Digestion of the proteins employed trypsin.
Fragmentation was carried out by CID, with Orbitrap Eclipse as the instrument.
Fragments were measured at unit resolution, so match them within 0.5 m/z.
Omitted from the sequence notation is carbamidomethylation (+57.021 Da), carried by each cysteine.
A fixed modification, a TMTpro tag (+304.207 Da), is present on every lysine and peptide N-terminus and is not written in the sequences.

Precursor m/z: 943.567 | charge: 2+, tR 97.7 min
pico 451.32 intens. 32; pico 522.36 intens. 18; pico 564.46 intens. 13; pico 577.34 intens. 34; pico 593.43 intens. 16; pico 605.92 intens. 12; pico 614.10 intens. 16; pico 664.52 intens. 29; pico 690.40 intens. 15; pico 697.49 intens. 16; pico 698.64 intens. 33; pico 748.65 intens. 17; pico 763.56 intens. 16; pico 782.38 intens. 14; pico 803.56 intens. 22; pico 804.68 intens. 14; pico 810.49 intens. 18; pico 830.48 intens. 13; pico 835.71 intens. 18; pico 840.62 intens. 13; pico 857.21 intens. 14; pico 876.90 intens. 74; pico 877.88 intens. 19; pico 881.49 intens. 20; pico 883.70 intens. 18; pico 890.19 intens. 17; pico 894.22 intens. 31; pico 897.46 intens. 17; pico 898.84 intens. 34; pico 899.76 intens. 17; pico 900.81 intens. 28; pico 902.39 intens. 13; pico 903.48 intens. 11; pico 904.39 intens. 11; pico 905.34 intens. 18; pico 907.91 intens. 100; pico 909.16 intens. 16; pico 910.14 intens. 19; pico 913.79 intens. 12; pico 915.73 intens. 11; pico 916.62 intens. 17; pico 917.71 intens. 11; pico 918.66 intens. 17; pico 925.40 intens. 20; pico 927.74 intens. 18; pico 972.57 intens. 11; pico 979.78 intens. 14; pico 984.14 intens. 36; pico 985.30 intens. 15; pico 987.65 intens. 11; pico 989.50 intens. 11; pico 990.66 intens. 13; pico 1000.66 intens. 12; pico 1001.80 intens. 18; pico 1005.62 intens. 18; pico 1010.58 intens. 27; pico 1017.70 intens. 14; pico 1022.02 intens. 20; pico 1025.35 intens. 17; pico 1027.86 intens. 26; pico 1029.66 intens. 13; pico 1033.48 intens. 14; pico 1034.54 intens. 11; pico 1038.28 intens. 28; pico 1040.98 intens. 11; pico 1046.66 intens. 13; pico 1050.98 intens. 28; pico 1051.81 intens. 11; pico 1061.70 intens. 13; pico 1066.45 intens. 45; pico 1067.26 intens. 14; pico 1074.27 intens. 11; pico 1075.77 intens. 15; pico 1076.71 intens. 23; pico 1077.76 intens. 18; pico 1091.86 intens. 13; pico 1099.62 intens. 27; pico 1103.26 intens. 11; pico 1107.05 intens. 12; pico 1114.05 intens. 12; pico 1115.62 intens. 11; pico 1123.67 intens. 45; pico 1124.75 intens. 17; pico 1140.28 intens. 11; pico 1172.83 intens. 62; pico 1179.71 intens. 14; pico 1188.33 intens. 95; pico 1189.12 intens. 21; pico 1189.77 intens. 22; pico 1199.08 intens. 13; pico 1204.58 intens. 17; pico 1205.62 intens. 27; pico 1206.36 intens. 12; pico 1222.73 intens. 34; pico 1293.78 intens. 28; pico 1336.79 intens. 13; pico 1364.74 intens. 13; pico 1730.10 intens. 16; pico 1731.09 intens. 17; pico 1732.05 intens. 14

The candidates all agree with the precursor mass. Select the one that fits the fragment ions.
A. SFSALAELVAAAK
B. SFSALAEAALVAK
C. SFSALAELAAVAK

A, SFSALAELVAAAK.

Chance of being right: 99%
Explained peaks:
ion	m/z
y1	451.32
y2	522.36
y3	593.43
y4	664.52
b4	697.49
y5	763.56
b5	810.49
b6	881.49
y7-H2O	987.65
y7	1005.62
b7	1010.58
y8	1076.71
y8 isotope	1077.76
b8	1123.67
b8 isotope	1124.75
y9	1189.77
b9	1222.73
b10	1293.78
b11	1364.74